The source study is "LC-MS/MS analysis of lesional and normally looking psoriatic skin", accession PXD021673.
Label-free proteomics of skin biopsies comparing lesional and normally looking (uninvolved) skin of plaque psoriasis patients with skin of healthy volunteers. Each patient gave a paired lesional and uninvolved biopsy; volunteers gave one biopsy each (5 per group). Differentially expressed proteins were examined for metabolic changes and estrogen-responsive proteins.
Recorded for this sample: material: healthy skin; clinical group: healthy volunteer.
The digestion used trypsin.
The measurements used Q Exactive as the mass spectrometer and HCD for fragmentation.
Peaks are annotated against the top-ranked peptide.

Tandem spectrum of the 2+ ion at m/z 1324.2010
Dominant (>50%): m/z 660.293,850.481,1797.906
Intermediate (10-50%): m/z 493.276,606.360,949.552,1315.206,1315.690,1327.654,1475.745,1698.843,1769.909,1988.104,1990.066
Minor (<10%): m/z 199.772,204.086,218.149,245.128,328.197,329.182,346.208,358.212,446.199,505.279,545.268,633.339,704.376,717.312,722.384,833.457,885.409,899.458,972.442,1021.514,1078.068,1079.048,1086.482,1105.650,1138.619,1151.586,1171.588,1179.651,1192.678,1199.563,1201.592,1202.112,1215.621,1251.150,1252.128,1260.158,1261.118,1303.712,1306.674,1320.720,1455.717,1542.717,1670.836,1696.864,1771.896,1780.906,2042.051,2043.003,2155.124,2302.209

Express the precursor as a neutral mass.
That works out to 2646.387 Da: (m/z − 1.00728) × 2.

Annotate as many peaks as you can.
218.15  y2
346.21  y3
493.28  y4
606.36  y5
850.48  y7
949.55  y8
1105.65  y10
1192.68  y11
1320.72  y12
1988.10  y19
1179.65  y22(2+)
446.20  b4
545.27  b5
660.29  b6
717.31  b7
885.41  b9
972.44  b10
1086.48  b11
1199.56  b12
1327.65  b13
1455.72  b14
1698.84  b17
1797.91  b18
899.46  b18(2+)
2042.05  b20
1021.51  b20(2+)
2155.12  b21
1078.07  b21(2+)
2302.21  b22
1151.59  b22(2+)
1215.62  b23(2+)
1251.15  b24(2+)
328.20  y3-H2O
329.18  y3-NH3
833.46  y7-NH3
1303.71  y12-NH3
1780.91  b18-NH3
1670.84  a17
1769.91  a18
1315.21  prec-H2O(2+)
1315.69  prec-NH3(2+)
245.13  internal-PF
358.21  internal-PFI
505.28  internal-PFIF
633.34  internal-PFIFQ
704.38  internal-PFIFQA

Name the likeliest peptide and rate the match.
- SSDRVDGPASNLKQSGVVPFIFQAK [confident, 99%]

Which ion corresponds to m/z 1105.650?
Ion: y10. m/z: 1105.650. Corresponds to the last 10 residues (GVVPFIFQAK), charge 1+.

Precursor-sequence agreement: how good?
Taking 1324.1956 as the calculated m/z, the error equals +4.1 ppm.